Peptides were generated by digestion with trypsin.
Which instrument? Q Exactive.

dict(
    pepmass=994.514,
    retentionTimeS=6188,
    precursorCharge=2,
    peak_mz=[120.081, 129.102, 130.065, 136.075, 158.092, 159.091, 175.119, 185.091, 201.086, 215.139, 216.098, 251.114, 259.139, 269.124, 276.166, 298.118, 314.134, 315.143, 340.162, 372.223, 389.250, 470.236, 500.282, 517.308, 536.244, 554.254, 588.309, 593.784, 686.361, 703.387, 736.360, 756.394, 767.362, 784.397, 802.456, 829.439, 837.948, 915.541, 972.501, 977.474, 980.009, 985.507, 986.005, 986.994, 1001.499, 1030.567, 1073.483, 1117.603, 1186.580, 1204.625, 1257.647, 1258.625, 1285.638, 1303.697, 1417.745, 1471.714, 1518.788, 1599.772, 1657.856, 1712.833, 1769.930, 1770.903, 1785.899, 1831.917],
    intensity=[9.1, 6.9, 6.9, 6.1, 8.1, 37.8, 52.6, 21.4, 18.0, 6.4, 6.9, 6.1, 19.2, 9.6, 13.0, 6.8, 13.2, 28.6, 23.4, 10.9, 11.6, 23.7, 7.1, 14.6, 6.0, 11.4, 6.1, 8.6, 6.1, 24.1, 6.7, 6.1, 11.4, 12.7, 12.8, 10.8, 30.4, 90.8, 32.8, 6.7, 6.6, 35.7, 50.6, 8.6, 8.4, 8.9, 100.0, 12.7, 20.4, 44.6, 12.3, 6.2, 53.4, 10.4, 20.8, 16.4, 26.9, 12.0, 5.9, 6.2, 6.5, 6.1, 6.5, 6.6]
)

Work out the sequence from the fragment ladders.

Charge 2+ and m/z 994.514 put the neutral mass of the precursor at 1987.013 Da.

In the y series, reading runs from the C-terminus and begins at water plus a proton (19.018):
y1 175.119: +156.101 = R
y2 276.166: +101.047 = T
y3 389.250: +113.084 = L/I
y4 517.308: +128.058 = Q
y5 703.387: +186.079 = W
y6 802.456: +99.069 = V
y7 915.541: +113.085 = L/I
y8 1030.567: +115.026 = D
y9 1117.603: +87.036 = S
y10 1204.625: +87.022 = S
y11 1303.697: +99.072 = V
y12 1417.745: +114.048 = N
y13 1518.788: +101.043 = T
Whole peptide (MH+) minus the last y ion: 469.23 = a stretch of undetermined residues

b ladder from the N-terminus, baseline proton = 1.007:
b2 185.091: +184.084 = perhaps P + S (order unknown)
b3 314.134: +129.043 = E
b4 470.236: +156.102 = R
b 784.397: +314.161 = perhaps K + W (order unknown)
b 1073.483: +289.086 = perhaps C + W (order unknown)
b 1285.638: +212.155 = perhaps L/I + V (order unknown)
b 1471.714: +186.076 = W
b 1599.772: +128.058 = Q
Last b -> MH+ - H2O (whole peptide): 370.24 = a stretch of undetermined residues

From these steps alone: {184.084}ERTNVSSDLVWQLTR. Read L as L or I.

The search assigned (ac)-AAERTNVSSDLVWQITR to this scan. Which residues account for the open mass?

184.084 Da is (ac)-AA, whose residues add up to 184.085.
Calculated mass 1987.012 Da; observed 1987.013 Da.

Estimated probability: 99%
Interpreted peaks:
mz,ion
158.092,y1-NH3
159.091,imm(W)
175.119,y1
185.091,b2
201.086,internal-AE
215.139,internal-IT
216.098,internal-TN
259.139,y2-NH3
276.166,y2
314.134,b3
315.143,internal-WQ
372.223,y3-NH3
389.250,y3
470.236,b4
500.282,y4-NH3
517.308,y4
554.254,b5-NH3
593.784,b11^2
686.361,y5-NH3
703.387,y5
736.360,b13^2
756.394,a7
767.362,b7-NH3
784.397,b7
802.456,y6
829.439,y14-NH3^2
837.948,y14^2
915.541,y7
985.507,parent-H2O^2
986.005,parent-NH3^2
1030.567,y8
1073.483,b10
1117.603,y9
1204.625,y10
1257.647,a12
1285.638,b12
1303.697,y11
1417.745,y12
1471.714,b13
1518.788,y13
1599.772,b14
1657.856,y14-NH3